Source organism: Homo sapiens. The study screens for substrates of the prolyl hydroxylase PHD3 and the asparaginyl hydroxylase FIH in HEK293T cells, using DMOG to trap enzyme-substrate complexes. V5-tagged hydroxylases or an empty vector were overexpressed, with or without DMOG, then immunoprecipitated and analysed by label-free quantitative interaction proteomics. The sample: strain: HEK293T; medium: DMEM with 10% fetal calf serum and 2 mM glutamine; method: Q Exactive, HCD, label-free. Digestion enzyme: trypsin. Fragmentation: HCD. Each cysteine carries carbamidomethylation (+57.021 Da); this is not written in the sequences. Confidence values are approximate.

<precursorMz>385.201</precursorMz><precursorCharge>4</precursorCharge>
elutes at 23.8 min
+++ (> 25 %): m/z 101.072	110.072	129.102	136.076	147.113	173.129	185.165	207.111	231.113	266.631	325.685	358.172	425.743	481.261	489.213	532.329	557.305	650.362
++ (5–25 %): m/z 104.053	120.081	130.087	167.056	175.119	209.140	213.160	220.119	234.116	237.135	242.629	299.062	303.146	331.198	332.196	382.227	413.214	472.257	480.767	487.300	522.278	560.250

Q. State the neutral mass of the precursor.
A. 1536.775 Da, obtained as 4 × (m/z − 1.00728).

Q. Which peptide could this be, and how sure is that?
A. GGKDMAQSIYRPSK
ID confidence: 99%

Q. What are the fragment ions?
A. y1 +K at 147.113, y3 +PS at 331.198, y4 +R at 487.300, y5 +Y at 650.362, y5 2+ at 325.685, y6 2+ +I at 382.227, y7 2+ +S at 425.743, b4 at 358.172, b5 +M at 489.213, b6 +A at 560.250, y1-H2O at 129.102, y1-NH3 at 130.087, y8-H2O 2+ at 480.767, y8-NH3 2+ at 481.261, imm Q at 101.072, imm M at 104.053, imm Y at 136.076